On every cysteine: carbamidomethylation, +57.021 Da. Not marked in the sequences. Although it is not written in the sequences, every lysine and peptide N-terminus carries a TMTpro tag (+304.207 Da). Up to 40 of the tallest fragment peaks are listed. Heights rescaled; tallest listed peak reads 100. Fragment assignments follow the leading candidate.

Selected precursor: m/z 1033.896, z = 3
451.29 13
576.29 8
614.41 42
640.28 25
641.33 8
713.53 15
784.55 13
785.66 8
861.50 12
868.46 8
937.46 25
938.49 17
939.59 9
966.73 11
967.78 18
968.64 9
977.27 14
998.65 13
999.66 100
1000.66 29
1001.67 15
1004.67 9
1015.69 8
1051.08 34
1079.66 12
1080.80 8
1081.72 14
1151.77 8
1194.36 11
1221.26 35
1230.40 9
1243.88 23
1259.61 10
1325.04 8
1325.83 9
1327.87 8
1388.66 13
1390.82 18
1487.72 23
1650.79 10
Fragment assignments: 451.29 -> y1, 614.41 -> y2, 713.53 -> y3, 784.55 -> y4, 785.66 -> y4 13C, 999.66 -> b7, 1079.66 -> b8-17, 1080.80 -> b8-17 13C, 1194.36 -> b20^2, 1243.88 -> b21^2, 1325.04 -> b22^2, 1390.82 -> b10, 1487.72 -> b11
Hits:
1) LPQGSLVPYMPNAVEQASEAVYK - 90%
Mods: only the fixed ones
Backbone bonds with an ion: 7 of 22
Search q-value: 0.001
Protein match: FAD synthase (FLAD1, Q8NFF5)
Position in protein: 346-368
Taxon: Homo sapiens
Precursor neutral mass: 3098.666 Da
Order taken from the database: L1-V7, P8-M10, N12-E19

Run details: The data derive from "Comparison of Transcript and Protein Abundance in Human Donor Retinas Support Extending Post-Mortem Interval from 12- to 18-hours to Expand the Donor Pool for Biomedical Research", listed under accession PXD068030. Source species: Homo sapiens. Sample conditions: material: retina (macular punch inferior to fovea); mixed in multiplex: post-mortem interval 12 h and 18 h, 7 donors; fraction: high pH fraction 30% acetonitrile. Digestion protease: trypsin. Measured on Orbitrap Eclipse (CID). Fragment m/z values are accurate only to about 0.5.